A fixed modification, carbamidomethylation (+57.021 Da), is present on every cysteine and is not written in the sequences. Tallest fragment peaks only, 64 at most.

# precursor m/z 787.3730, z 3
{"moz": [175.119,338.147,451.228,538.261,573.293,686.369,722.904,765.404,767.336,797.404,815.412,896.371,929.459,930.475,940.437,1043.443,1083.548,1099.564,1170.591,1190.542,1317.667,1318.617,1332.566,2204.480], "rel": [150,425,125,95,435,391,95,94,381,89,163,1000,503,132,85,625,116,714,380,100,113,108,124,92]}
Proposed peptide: [Acetyl]-ASHLSNDEFFAGLNELFNHR
Estimated confidence: 0.99
Mods: acetylation on the N-terminus
Molecular formula: C105H150N30O33
Intensity explained: 86%
Bond coverage: 13 of 19
Source protein: Signal recognition particle subunit SRP14 (BJF96_g10031, A0A2J8BPJ6)
Species: Verticillium dahliae
Peak annotations: b8 at 896.371 | y9 at 1099.564 | b9 at 1043.443 | y7 at 929.459 | y4 at 573.293 | b3 at 338.147 | y5 at 686.369 | b7 at 767.336 | y10 at 1170.591 | y6 at 815.412 | y1 at 175.119 | b4 at 451.228 | y11 at 1317.667 | b5 at 538.261 | y13++ at 797.404

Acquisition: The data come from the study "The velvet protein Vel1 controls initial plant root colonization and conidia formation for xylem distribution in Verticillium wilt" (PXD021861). The sample analysed here came from Verticillium dahliae JR2. Recorded for this sample: strain: JR2; material: mycelium; medium: potato dextrose medium; time: 72 h growth; extract: GFP-Trap affinity pull-down. Proteins were digested with trypsin. Spectrometer: Q Exactive HF. These are deconvoluted peaks, so an ion of higher charge, the precursor included, can appear at its 1+ m/z.